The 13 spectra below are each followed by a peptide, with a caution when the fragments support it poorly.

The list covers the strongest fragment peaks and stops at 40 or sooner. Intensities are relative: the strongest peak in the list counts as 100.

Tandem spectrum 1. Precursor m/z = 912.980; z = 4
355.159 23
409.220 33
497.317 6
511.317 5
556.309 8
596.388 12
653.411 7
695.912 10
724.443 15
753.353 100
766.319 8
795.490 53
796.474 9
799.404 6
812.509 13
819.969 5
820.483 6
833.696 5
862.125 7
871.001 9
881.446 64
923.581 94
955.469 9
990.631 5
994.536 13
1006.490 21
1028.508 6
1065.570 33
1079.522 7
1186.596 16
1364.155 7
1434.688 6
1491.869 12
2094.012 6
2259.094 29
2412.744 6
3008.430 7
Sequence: RVAGLVGAAKPQEITFTSGGTEADNLAIKGTADYAR
Estimated confidence: high
Other contenders: none found
Ion assignments:
355.159 23 internal PQE
409.220 33 y3
497.317 6 b5
511.317 5 ?
556.309 8 ?
596.388 12 b6
653.411 7 b7
695.912 10 b14++
724.443 15 b8
753.353 100 y7
766.319 8 ?
795.490 53 b9
796.474 9 ?
799.404 6 ?
812.509 13 ?
819.969 5 b16++
820.483 6 ?
833.696 5 ?
862.125 7 b26+++
871.001 9 ?
881.446 64 y8
923.581 94 b10
955.469 9 y19++
990.631 5 ?
994.536 13 y9
1006.490 21 ?
1028.508 6 ?
1065.570 33 y10
1079.522 7 y21++
1186.596 16 y23++
1364.155 7 ?
1434.688 6 ?
1491.869 12 b15
2094.012 6 ?
2259.094 29 y22
2412.744 6 ?
3008.430 7 ?

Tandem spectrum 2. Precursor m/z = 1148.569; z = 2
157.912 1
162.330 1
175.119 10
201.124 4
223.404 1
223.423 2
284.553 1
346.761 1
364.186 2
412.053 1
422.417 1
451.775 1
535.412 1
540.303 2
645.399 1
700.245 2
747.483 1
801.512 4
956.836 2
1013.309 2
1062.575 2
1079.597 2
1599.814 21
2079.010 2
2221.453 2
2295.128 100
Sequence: TVYAFDYIEDYDRLILMR
Estimated confidence: high
Other contenders: none found
Ion assignments:
157.912 1 ?
162.330 1 ?
175.119 10 y1
201.124 4 b2
223.404 1 ?
223.423 2 ?
284.553 1 ?
346.761 1 ?
364.186 2 b3
412.053 1 ?
422.417 1 ?
451.775 1 ?
535.412 1 ?
540.303 2 ?
645.399 1 y5
700.245 2 ?
747.483 1 ?
801.512 4 y6
956.836 2 ?
1013.309 2 ?
1062.575 2 y8-NH3
1079.597 2 y8
1599.814 21 y12
2079.010 2 y16-NH3
2221.453 2 ?
2295.128 100 ?

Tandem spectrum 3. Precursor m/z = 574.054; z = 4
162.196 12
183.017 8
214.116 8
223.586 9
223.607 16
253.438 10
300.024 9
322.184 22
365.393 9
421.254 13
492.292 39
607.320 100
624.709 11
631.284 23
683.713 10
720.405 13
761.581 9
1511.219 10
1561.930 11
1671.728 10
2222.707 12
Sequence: RFPDDPYKQIELAIDAVFR
Estimated confidence: high
Other contenders: none found
Ion assignments:
162.196 12 ?
183.017 8 ?
214.116 8 ?
223.586 9 ?
223.607 16 ?
253.438 10 ?
300.024 9 ?
322.184 22 y2
365.393 9 ?
421.254 13 y3
492.292 39 y4
607.320 100 y5
624.709 11 ?
631.284 23 b5
683.713 10 ?
720.405 13 y6
761.581 9 ?
1511.219 10 ?
1561.930 11 ?
1671.728 10 ?
2222.707 12 ?

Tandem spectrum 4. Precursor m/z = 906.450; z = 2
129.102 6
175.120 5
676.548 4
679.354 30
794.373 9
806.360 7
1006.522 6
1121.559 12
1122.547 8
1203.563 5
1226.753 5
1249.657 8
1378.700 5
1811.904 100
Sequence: FSQAEKDVIDSAAFQR
Estimated confidence: high
Other contenders: none found
Ion assignments:
129.102 6 ?
175.120 5 y1
676.548 4 ?
679.354 30 y6
794.373 9 y7
806.360 7 b7
1006.522 6 y9
1121.559 12 y10
1122.547 8 ?
1203.563 5 b11-NH3
1226.753 5 ?
1249.657 8 y11
1378.700 5 y12
1811.904 100 precursor

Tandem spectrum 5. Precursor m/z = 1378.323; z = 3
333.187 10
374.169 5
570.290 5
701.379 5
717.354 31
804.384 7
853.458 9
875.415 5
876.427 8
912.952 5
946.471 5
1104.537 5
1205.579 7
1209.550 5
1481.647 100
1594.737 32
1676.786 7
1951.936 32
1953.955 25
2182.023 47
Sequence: (-17.03)-QIFIRPDNHSELQDFQPEFTLISADDFAASPASEGTR
Estimated confidence: high
Other contenders: none found
Ion assignments:
333.187 10 y3
374.169 5 internal PEF
570.290 5 ?
701.379 5 ?
717.354 31 y7
804.384 7 y8
853.458 9 b7
875.415 5 y9
876.427 8 ?
912.952 5 ?
946.471 5 y10
1104.537 5 b9
1205.579 7 ?
1209.550 5 ?
1481.647 100 y15
1594.737 32 y16
1676.786 7 b14
1951.936 32 b16
1953.955 25 ?
2182.023 47 y21

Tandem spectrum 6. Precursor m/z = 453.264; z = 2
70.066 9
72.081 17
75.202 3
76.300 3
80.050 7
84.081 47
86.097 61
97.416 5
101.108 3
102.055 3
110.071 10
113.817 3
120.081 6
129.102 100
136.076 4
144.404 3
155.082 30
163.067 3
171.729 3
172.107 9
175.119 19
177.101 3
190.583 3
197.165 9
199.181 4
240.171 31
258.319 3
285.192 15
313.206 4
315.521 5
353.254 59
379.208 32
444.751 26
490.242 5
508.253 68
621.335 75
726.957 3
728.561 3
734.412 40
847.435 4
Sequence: KVGEGFIR
Estimated confidence: moderate
Other contenders: none found
Ion assignments:
70.066 9 ?
72.081 17 imm V
75.202 3 ?
76.300 3 ?
80.050 7 ?
84.081 47 imm K-NH3
86.097 61 imm L/I
97.416 5 ?
101.108 3 a1
102.055 3 imm E
110.071 10 ?
113.817 3 ?
120.081 6 imm F
129.102 100 ?
136.076 4 ?
144.404 3 ?
155.082 30 ?
163.067 3 ?
171.729 3 ?
172.107 9 ?
175.119 19 y1
177.101 3 ?
190.583 3 ?
197.165 9 ?
199.181 4 ?
240.171 31 ?
258.319 3 ?
285.192 15 b3
313.206 4 ?
315.521 5 ?
353.254 59 ?
379.208 32 ?
444.751 26 precursor-NH3++
490.242 5 ?
508.253 68 ?
621.335 75 y5
726.957 3 ?
728.561 3 ?
734.412 40 ?
847.435 4 ?

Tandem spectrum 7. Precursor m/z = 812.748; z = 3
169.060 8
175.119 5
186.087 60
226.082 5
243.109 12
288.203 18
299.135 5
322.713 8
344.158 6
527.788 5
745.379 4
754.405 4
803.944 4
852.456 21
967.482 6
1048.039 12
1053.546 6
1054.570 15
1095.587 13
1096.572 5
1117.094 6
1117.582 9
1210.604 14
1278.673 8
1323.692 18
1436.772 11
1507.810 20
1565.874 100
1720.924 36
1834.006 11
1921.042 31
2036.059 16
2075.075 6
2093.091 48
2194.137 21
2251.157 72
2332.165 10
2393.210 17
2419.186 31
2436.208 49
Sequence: NAGTGDSINVAIIDKDGYRELSK
Estimated confidence: very high
Other contenders: none found
Ion assignments:
169.060 8 b2-NH3
175.119 5 ?
186.087 60 b2
226.082 5 b3-NH3
243.109 12 b3
288.203 18 ?
299.135 5 ?
322.713 8 ?
344.158 6 b4
527.788 5 ?
745.379 4 ?
754.405 4 y13++
803.944 4 y14++
852.456 21 y7
967.482 6 y8
1048.039 12 ?
1053.546 6 ?
1054.570 15 ?
1095.587 13 y9
1096.572 5 ?
1117.094 6 ?
1117.582 9 ?
1210.604 14 y10
1278.673 8 ?
1323.692 18 y11
1436.772 11 y12
1507.810 20 y13
1565.874 100 ?
1720.924 36 y15
1834.006 11 y16
1921.042 31 y17
2036.059 16 y18
2075.075 6 y19-H2O
2093.091 48 y19
2194.137 21 y20
2251.157 72 y21
2332.165 10 ?
2393.210 17 ?
2419.186 31 ?
2436.208 49 ?

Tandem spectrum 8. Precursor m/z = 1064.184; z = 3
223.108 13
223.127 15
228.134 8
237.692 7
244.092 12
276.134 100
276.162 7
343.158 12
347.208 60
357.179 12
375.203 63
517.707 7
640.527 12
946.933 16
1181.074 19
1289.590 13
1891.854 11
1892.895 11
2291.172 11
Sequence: AGFVIDQVLNLEPFDKDHGMIYC(+57.02)FFKS
Estimated confidence: low
Other contenders: none found
Ion assignments:
223.108 13 ?
223.127 15 ?
228.134 8 internal QV
237.692 7 ?
244.092 12 internal DQ
276.134 100 b3
276.162 7 ?
343.158 12 ?
347.208 60 a4
357.179 12 internal IDQ
375.203 63 b4
517.707 7 ?
640.527 12 ?
946.933 16 ?
1181.074 19 ?
1289.590 13 y10
1891.854 11 y15
1892.895 11 ?
2291.172 11 ?

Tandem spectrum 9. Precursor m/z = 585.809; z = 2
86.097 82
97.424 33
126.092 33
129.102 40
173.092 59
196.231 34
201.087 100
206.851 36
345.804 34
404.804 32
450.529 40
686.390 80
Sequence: AELGNPNSAIGK
Estimated confidence: low
Other contenders: none found
Ion assignments:
86.097 82 imm L/I
97.424 33 ?
126.092 33 ?
129.102 40 y1-H2O
173.092 59 a2
196.231 34 ?
201.087 100 b2
206.851 36 ?
345.804 34 ?
404.804 32 ?
450.529 40 ?
686.390 80 y7

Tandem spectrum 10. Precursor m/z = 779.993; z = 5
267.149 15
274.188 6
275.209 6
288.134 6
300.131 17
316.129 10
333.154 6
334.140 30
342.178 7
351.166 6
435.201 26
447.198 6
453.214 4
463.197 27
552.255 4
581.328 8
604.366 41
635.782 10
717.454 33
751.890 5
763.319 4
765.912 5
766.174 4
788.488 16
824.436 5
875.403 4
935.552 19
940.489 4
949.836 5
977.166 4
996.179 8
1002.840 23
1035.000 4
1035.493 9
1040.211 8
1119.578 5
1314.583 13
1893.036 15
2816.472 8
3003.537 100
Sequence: EGFFANNIGEFEASFSKEPRPHVGSPEFAISELKK
Estimated confidence: high
Other contenders: none found
Ion assignments:
267.149 15 ?
274.188 6 ?
275.209 6 y2
288.134 6 ?
300.131 17 internal ANN
316.129 10 b3-H2O
333.154 6 internal FAN
334.140 30 b3
342.178 7 internal NNI
351.166 6 ?
435.201 26 ?
447.198 6 internal FANN
453.214 4 ?
463.197 27 b4-H2O
552.255 4 b5
581.328 8 y10++
604.366 41 y5
635.782 10 ?
717.454 33 y6
751.890 5 ?
763.319 4 b7-NH3
765.912 5 ?
766.174 4 ?
788.488 16 y7
824.436 5 ?
875.403 4 b8-H2O
935.552 19 y8
940.489 4 ?
949.836 5 ?
977.166 4 ?
996.179 8 ?
1002.840 23 ?
1035.000 4 ?
1035.493 9 ?
1040.211 8 ?
1119.578 5 ?
1314.583 13 ?
1893.036 15 ?
2816.472 8 ?
3003.537 100 y27

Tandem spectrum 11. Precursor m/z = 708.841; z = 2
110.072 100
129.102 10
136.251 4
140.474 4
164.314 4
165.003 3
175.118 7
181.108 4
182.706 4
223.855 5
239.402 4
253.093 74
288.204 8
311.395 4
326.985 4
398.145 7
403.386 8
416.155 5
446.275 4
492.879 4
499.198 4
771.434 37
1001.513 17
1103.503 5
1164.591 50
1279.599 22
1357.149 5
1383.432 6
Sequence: HDYTEPVEISAR
Estimated confidence: very high
Other contenders: none found
Ion assignments:
110.072 100 imm H
129.102 10 ?
136.251 4 ?
140.474 4 ?
164.314 4 ?
165.003 3 ?
175.118 7 y1
181.108 4 ?
182.706 4 ?
223.855 5 ?
239.402 4 ?
253.093 74 b2
288.204 8 ?
311.395 4 ?
326.985 4 ?
398.145 7 b3-H2O
403.386 8 ?
416.155 5 b3
446.275 4 y4
492.879 4 ?
499.198 4 b4-H2O
771.434 37 y7
1001.513 17 y9
1103.503 5 ?
1164.591 50 y10
1279.599 22 y11
1357.149 5 ?
1383.432 6 ?

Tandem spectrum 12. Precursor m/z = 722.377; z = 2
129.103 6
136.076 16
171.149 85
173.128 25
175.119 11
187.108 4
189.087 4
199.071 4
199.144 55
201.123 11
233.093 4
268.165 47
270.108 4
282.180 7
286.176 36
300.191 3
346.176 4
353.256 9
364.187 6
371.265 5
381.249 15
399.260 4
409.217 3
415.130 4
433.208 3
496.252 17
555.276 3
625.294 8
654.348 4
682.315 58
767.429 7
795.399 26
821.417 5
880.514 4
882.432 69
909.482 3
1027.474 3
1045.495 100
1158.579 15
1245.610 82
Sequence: VVSIYSLGESSFR
Estimated confidence: very high
Other contenders: none found
Ion assignments:
129.103 6 ?
136.076 16 imm Y
171.149 85 a2
173.128 25 internal SI-CO
175.119 11 y1
187.108 4 internal VS
189.087 4 ?
199.071 4 ?
199.144 55 b2
201.123 11 internal SI
233.093 4 ?
268.165 47 b3-H2O
270.108 4 ?
282.180 7 internal VSI-H2O
286.176 36 b3
300.191 3 internal VSI
346.176 4 internal SIY-H2O
353.256 9 ?
364.187 6 internal SIY
371.265 5 a4
381.249 15 b4-H2O
399.260 4 b4
409.217 3 y3
415.130 4 ?
433.208 3 y8-NH3++
496.252 17 y4
555.276 3 ?
625.294 8 y5
654.348 4 ?
682.315 58 y6
767.429 7 ?
795.399 26 y7
821.417 5 ?
880.514 4 ?
882.432 69 y8
909.482 3 ?
1027.474 3 y9-H2O
1045.495 100 y9
1158.579 15 y10
1245.610 82 y11

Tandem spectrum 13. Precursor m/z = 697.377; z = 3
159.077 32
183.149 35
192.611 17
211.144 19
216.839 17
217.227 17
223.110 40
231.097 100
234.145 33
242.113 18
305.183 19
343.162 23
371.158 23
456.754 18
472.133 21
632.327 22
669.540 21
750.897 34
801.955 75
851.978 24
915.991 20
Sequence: SATEVASMILRIDDVIAASK
Estimated confidence: high
Other contenders: none found
Ion assignments:
159.077 32 b2
183.149 35 ?
192.611 17 ?
211.144 19 ?
216.839 17 ?
217.227 17 ?
223.110 40 ?
231.097 100 ?
234.145 33 y2
242.113 18 b3-H2O
305.183 19 y3
343.162 23 ?
371.158 23 b4-H2O
456.754 18 ?
472.133 21 ?
632.327 22 ?
669.540 21 ?
750.897 34 ?
801.955 75 y15++
851.978 24 ?
915.991 20 y17++

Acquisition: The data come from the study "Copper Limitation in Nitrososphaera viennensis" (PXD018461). Sample origin: Nitrososphaera viennensis EN76. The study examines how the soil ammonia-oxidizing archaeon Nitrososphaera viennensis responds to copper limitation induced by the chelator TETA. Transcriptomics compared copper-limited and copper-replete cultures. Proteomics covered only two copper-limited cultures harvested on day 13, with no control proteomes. Proteolysis: trypsin. MS instrument: Q Exactive Plus. Peaks come from MaxQuant's processed lists, in which most multiply charged fragments are given as 1+.